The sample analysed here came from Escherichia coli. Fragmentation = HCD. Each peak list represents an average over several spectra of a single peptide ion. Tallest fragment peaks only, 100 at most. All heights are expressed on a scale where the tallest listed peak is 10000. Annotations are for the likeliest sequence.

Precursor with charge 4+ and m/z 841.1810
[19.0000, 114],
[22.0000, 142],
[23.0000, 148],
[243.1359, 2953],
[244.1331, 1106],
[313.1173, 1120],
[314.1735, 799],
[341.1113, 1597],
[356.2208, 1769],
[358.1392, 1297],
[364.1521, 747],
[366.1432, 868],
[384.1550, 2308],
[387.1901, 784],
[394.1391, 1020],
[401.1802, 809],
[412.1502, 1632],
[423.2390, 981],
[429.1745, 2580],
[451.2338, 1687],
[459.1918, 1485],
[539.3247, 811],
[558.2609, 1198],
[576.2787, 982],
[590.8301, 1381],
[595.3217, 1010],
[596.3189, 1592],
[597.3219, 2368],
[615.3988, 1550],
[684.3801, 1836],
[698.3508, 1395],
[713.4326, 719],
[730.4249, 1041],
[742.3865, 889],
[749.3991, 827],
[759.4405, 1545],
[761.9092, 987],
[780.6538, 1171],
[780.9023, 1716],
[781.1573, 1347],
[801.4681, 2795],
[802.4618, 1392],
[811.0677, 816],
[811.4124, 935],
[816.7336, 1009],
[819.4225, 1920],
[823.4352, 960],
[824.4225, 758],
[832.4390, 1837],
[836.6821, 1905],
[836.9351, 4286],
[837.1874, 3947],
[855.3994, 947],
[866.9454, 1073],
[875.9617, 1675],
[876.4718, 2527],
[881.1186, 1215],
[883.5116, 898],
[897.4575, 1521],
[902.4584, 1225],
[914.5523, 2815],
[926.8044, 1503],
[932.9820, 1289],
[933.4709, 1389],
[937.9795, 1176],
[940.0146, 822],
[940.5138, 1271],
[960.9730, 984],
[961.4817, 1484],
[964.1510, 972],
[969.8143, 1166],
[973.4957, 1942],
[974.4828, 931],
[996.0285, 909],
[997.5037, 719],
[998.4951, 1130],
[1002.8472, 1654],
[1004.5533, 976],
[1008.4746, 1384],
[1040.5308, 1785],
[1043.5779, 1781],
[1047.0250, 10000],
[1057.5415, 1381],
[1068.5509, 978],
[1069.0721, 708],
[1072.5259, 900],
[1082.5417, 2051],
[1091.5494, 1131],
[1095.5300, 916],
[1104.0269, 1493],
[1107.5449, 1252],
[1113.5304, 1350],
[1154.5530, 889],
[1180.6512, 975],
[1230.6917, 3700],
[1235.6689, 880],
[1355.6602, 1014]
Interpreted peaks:
- 243.1359: b2
- 314.1735: EIA internal
- 356.2208: b3
- 451.2338: HEIA internal
- 590.8301: y10^2
- 615.3988: y5
- 730.4249: y6
- 761.9092: y13^2
- 780.6538: y26^4
- 780.9023: y26^4 13C
- 781.1573: y26^4 13C2
- 801.4681: y7
- 802.4618: y7 13C
- 816.7336: b20^3
- 819.4225: y14^2
- 836.6821: precursor-H2O^4
- 836.9351: precursor-NH3^4
- 837.1874: precursor-NH3^4 13C
- 875.9617: y15^2
- 876.4718: y15^2 13C
- 881.1186: y22^3
- 914.5523: y8
- 926.8044: y23^3
- 940.0146: y16^2
- 940.5138: y16^2 13C
- 969.8143: y24^3
- 1002.8472: y25^3
- 1040.5308: y26^3
- 1082.5417: b18-H2O^2
- 1091.5494: b18^2
- 1095.5300: b9-H2O
- 1113.5304: b9
- 1180.6512: y10
- 1355.6602: b11
Top candidate: EILVEHYDNIEQKIDNIDHEIADLQAKR, near certain
PTMs: none
Elemental formula: C146H233N41O50
Bond coverage: 16 of 27